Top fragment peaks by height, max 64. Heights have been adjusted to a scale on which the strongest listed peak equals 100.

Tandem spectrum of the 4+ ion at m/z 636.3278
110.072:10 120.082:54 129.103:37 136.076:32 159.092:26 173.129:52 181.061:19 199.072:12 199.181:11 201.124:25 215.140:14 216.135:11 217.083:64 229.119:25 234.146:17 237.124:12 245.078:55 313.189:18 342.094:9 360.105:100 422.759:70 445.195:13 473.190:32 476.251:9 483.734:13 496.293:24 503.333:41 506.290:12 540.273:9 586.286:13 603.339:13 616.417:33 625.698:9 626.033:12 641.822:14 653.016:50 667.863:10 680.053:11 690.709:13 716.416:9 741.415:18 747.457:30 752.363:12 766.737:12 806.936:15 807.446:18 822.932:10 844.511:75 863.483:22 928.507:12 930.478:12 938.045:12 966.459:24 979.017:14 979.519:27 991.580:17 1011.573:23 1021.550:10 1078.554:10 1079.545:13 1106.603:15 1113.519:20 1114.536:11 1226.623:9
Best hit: DEDLLPSKYFEVDFPMIVTRK [near certain, 99%]
Elemental formula: C117H180N26O35S; Calculated monoisotopic mass: 2541.2825 Da; Precursor error: -0.2 ppm; Matched intensity: 68%; Protein match: Leucine carboxyl methyltransferase 1 (LCMT1, Q9UIC8); Position in protein: 110-130; Protein's organism: Homo sapiens; Measured neutral mass: 2541.282 Da; Residues the ladder does not order: D1-E2, P6-K8, Y9-F10, V18-K21
Marked peaks:
110.072 10 ?
120.082 54 immonium F
129.103 37 y_1-H2O
136.076 32 immonium Y
159.092 26 ?
173.129 52 int. VT-CO
181.061 19 ?
199.072 12 ?
199.181 11 ?
201.124 25 int. VT
215.140 14 ?
216.135 11 int. SK
217.083 64 a_2
229.119 25 int. DL
234.146 17 ?
237.124 12 ?
245.078 55 b_2
313.189 18 int. PSK
342.094 9 b_3-H2O
360.105 100 b_3
422.759 70 y_7²⁺
445.195 13 a_4
473.190 32 b_4
476.251 9 int. PSKY
483.734 13 ?
496.293 24 y_8²⁺
503.333 41 y_4
506.290 12 ?
540.273 9 ?
586.286 13 ?
603.339 13 y_10²⁺
616.417 33 y_5
625.698 9 ?
626.033 12 ?
641.822 14 ?
653.016 50 y_16³⁺
667.863 10 y_11²⁺
680.053 11 ?
690.709 13 y_17³⁺
716.416 9 ?
741.415 18 ?
747.457 30 y_6
752.363 12 int. PSKYFE
766.737 12 ?
806.936 15 ?
807.446 18 ?
822.932 10 y_13²⁺
844.511 75 y_7
863.483 22 ?
928.507 12 ?
930.478 12 ?
938.045 12 ?
966.459 24 ?
979.017 14 y_16²⁺
979.519 27 y_16²⁺ iso1
991.580 17 y_8
1011.573 23 ?
1021.550 10 ?
1078.554 10 ?
1079.545 13 ?
1106.603 15 y_9
1113.519 20 ?
1114.536 11 ?
1226.623 9 ?

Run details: This sample is of Homo sapiens origin. The protease here was trypsin. The technique used to fragment the peptides was HCD.